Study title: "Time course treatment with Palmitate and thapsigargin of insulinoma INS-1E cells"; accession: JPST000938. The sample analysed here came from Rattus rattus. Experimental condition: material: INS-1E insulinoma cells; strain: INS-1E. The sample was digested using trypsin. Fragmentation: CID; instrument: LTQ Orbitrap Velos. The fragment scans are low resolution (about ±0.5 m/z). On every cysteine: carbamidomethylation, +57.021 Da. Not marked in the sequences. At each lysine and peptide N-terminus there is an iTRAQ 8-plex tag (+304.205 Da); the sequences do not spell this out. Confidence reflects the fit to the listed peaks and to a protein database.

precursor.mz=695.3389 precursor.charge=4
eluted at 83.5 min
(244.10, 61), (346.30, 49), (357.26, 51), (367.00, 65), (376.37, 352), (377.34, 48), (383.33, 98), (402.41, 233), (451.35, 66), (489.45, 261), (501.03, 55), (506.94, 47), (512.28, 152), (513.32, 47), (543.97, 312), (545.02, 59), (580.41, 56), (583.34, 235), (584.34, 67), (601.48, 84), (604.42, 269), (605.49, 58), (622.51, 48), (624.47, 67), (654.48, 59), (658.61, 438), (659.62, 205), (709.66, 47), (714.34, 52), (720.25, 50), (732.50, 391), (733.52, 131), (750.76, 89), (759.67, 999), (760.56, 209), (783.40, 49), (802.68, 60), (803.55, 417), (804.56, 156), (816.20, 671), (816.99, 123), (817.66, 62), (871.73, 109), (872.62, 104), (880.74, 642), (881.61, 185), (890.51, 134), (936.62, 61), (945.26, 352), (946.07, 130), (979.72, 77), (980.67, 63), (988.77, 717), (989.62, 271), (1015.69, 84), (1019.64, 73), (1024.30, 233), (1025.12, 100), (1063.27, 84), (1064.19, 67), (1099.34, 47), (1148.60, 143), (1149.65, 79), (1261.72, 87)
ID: ALDQASEEIW(ox)NDFREAAEAHR
P(correct): 90%
Modified residues: oxidation on W10
Chemical formula: C112[13C]7H180N35[15N]O41
Theoretical neutral mass: 2777.3312 Da
Mass error: -1.7 ppm
Explained intensity: 73%
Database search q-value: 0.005
Order not shown by the fragments: F13-R14, A19-R21
Ion assignments: 383.33: y3; 512.28: y4; 583.34: y5; 654.48: y6; 783.40: y7; 543.97: y9²⁺; 601.48: y10²⁺; 658.61: y11²⁺; 759.67: y12²⁺; 816.20: y13²⁺; 880.74: y14²⁺; 945.26: y15²⁺; 988.77: y16²⁺; 1024.30: y17²⁺; 376.37: b1; 489.45: b2; 604.42: b3; 803.55: b5; 402.41: b5²⁺; 890.51: b6; 1019.64: b7; 1148.60: b8; 1261.72: b9; 1063.27: b15²⁺; 732.50: b4 or b10²⁺; 377.34: b1 M+1; 513.32: y4 M+1; 584.34: y5 M+1; 605.49: b3 M+1; 804.56: b5 M+1; 1149.65: b8 M+1